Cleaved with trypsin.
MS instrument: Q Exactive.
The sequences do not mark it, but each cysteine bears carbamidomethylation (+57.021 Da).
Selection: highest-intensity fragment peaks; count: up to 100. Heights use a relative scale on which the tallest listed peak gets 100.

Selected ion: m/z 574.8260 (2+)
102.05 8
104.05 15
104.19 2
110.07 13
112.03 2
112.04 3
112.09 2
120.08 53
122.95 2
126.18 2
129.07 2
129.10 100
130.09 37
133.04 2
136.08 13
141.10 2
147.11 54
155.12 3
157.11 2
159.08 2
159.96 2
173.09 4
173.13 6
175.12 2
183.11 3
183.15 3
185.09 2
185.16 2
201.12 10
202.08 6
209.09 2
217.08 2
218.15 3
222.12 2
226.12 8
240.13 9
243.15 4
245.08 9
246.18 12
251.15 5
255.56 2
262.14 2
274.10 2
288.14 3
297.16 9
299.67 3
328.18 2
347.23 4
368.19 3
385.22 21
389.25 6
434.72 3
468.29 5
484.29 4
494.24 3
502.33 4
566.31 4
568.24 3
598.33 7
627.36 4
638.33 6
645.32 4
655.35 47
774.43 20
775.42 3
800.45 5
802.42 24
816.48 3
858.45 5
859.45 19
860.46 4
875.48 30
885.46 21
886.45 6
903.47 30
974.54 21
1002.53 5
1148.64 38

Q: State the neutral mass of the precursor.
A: Neutral mass: 1147.637 Da; formula: (m/z − 1.00728) × 2.

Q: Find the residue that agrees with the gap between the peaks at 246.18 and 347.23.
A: The separation is 101.05, consistent with threonine (T) at residue mass 101.05.

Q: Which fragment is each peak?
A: 147.11 [y1 +K], 246.18 [y2 +V], 347.23 [y3 +T], 385.22 [b3 +RLD], 484.29 [b4 +V], 598.33 [b5 +N], 299.67 [b5^2], 655.35 [b6 +G], 328.18 [b6^2], 802.42 [b7 +F], 903.47 [b8 +T], 1002.53 [b9 +V], 129.10 [y1-18], 130.09 [y1-17], 974.54 [y9-18], 368.19 [b3-17], 638.33 [b6-17], 885.46 [b8-18], 886.45 [b8-17], 627.36 [a6], 774.43 [a7], 875.48 [a8], 566.31 [precursor-17^2], 1148.64 [precursor], 173.13 [TV-28 internal], 183.11 [TV-18 internal], 201.12 [TV internal], 112.09 [imm R-17], 120.08 [imm F]

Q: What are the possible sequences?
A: RLDVNGFTVK
Estimated confidence: 99%
Close rivals: n/a

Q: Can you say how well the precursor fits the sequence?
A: Error +2.2 ppm vs. calculated m/z 574.8248.

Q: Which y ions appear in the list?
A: y1, y2 and y3.